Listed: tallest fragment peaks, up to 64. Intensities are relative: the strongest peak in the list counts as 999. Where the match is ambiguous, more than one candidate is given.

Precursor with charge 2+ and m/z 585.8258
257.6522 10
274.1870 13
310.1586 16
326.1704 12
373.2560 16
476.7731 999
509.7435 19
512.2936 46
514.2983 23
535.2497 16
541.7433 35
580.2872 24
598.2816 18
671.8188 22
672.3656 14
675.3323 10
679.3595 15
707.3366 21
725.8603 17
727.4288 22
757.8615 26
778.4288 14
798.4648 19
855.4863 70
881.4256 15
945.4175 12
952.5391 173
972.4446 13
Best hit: FAPGAK[Biotin]VVR
Confidence: 90%
Theoretical neutral mass: 1169.6379 Da; Error: -0.8 ppm; Intensity explained: 82%; Protein's organism: Myxococcus xanthus; Precursor neutral mass: 1169.637 Da; Residues whose order the peaks leave open: V8-R9
Ion assignments:
257.6522 10 n/a
274.1870 13 y2+
310.1586 16 n/a
326.1704 12 n/a
373.2560 16 y3+
476.7731 999 y7++
509.7435 19 n/a
512.2936 46 y8++
514.2983 23 n/a
535.2497 16 n/a
541.7433 35 n/a
580.2872 24 int. PGAK[Biotin]
598.2816 18 n/a
671.8188 22 n/a
672.3656 14 n/a
675.3323 10 n/a
679.3595 15 int. PGAK[Biotin]V
707.3366 21 n/a
725.8603 17 n/a
727.4288 22 y4+
757.8615 26 n/a
778.4288 14 int. PGAK[Biotin]VV
798.4648 19 y5+
855.4863 70 y6+
881.4256 15 n/a
945.4175 12 n/a
952.5391 173 y7+
972.4446 13 n/a

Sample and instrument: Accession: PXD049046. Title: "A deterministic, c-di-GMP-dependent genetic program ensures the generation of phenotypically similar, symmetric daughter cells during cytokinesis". Organism: Myxococcus xanthus. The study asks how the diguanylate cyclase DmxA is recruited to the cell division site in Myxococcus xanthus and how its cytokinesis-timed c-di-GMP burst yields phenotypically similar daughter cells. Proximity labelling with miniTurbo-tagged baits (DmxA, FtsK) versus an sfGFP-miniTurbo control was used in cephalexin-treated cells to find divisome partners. Experimental condition: material: cells; treatment: biotin 100 µM and cephalexin 35 µg/ml; time: 4 h; medium: 1% CTT liquid medium; extract: streptavidin enrichment of biotinylated proteins, on-bead tryptic digest. Protein digestion was performed with trypsin. The instrument was Orbitrap Exploris 480, and the fragmentation method was HCD.